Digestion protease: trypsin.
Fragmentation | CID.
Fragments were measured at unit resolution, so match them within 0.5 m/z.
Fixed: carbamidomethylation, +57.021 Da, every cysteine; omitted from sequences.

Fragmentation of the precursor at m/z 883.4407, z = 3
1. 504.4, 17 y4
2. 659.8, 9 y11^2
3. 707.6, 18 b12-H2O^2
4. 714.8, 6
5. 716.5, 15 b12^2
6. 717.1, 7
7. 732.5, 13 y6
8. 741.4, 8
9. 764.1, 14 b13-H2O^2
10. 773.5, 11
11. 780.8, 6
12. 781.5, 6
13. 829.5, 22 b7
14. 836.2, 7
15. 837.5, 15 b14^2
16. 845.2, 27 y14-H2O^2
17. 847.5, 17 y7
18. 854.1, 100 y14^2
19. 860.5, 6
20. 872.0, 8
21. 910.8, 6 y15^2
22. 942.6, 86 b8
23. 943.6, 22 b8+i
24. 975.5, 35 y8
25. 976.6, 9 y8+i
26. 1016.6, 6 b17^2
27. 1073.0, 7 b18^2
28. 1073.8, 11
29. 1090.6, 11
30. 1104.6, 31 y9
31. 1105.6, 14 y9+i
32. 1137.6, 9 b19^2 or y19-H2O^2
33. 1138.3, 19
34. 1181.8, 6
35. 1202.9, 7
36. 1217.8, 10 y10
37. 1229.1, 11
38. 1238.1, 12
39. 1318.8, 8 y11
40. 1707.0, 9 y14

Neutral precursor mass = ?
2647.300 Da, the result of (m/z minus 1.00728) times 3.

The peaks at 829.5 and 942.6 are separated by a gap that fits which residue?
A residue mass of 113.1, that of leucine or isoleucine (L/I), matches the observed gap of 113.1.

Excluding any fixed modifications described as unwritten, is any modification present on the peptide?
No modification to report.

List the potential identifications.
SRLDEVEIPYQTLEQDDIESIR
Est. probability: 99%

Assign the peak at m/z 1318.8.
That's y11 at m/z 1318.8, in other words the last 11 residues (TLEQDDIESIR), charge 1+.